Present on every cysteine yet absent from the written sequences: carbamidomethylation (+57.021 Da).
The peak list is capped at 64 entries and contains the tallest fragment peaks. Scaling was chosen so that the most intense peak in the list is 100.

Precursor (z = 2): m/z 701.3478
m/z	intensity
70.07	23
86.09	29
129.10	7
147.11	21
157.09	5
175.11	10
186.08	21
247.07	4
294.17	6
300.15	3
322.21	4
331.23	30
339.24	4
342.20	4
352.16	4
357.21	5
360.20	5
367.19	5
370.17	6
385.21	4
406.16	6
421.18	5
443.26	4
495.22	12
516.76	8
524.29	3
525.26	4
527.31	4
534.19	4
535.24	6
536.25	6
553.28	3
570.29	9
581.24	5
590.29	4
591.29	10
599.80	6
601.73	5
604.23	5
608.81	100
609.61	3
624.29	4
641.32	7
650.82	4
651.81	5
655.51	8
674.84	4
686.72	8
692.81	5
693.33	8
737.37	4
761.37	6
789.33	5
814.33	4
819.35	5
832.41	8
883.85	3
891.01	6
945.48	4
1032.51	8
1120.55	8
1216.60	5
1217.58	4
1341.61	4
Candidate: ANPSSLAEDADLAK
Reliability: 0.99
Modifications: none
Elemental formula: C58H96N16O24
Calculated mass: 1400.6783 Da
Mass error: +1.9 ppm
Matched intensity: 57%
Cleavages seen: 7 of 13
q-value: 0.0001
From protein: Short-chain dehydrogenase TIC 32 (L484_024263, W9QPK6)
Location: 297-310
Stretches of unproven order: A1-N2, P3-S4, E8-D11, L12-A13
Peak identities: immonium P 70.07 | immonium L/I 86.09 | y1-H2O 129.10 | y1 147.11 | b2 186.08 | int ADL 300.15 | y3 331.23 | b4-H2O 352.16 | b4 370.17 | y10^2 516.76 | b6 570.29 | y12-H2O^2 599.80 | y12^2 608.81 | b7-NH3 624.29 | b7 641.32 | y7 761.37 | y8 832.41 | y9 945.48 | y10 1032.51 | y12 1216.60

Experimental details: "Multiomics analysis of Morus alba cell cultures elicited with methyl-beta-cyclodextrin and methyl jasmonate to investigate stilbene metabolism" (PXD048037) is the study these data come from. This one is from Morus alba. The digestion used trypsin. The fragmentation method was CID, and the measurements were made on 6550 iFunnel Q-TOF LC/MS.